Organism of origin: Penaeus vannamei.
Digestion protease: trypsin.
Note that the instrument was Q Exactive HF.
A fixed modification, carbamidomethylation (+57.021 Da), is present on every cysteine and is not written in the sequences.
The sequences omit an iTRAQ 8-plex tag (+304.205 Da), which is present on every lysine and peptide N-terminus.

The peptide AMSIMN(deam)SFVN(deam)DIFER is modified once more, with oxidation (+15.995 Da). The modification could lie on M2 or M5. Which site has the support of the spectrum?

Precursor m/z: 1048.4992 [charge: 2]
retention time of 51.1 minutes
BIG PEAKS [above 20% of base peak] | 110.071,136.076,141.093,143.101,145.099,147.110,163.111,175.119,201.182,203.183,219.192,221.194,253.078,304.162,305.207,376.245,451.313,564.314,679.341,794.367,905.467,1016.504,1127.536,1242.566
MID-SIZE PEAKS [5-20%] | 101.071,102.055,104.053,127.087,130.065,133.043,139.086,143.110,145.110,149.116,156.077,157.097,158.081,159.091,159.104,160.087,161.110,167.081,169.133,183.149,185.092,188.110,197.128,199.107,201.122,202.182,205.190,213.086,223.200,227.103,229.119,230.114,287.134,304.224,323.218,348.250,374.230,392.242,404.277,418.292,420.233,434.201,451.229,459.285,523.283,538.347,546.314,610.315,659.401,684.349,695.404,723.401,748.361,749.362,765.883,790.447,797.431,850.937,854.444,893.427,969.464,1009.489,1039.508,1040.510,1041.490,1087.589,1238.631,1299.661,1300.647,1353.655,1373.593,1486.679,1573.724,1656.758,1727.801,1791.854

M2, not M5, is consistent with b3 at 610.315, b4 at 723.401 and y11 at 1373.593. The answer is M2, corresponding to AM(ox)SIMN(deam)SFVN(deam)DIFER.

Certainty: almost certain, 99%
Fragment ions: [(102.055, "immonium E"), (104.053, "immonium M"), (175.119, "y1"), (287.134, "y2-NH3"), (304.162, "y2"), (348.250, "a1"), (376.245, "b1"), (434.201, "y3-NH3"), (451.229, "y3"), (459.285, "b2-CH4SO"), (523.283, "b2"), (564.314, "y4"), (610.315, "b3"), (659.401, "b4-CH4SO"), (679.341, "y5"), (695.404, "a4"), (723.401, "b4"), (790.447, "b5-CH4SO"), (794.367, "y6"), (854.444, "b5"), (893.427, "y7"), (905.467, "b6-CH4SO"), (969.464, "b6"), (1016.504, "precursor-CH4SO^2+"), (1039.508, "precursor-H2O^2+"), (1040.510, "y8"), (1127.536, "y9"), (1238.631, "b9-CH4SO"), (1242.566, "y10"), (1373.593, "y11"), (1486.679, "y12"), (1573.724, "y13"), (1656.758, "y14-CH4SO")]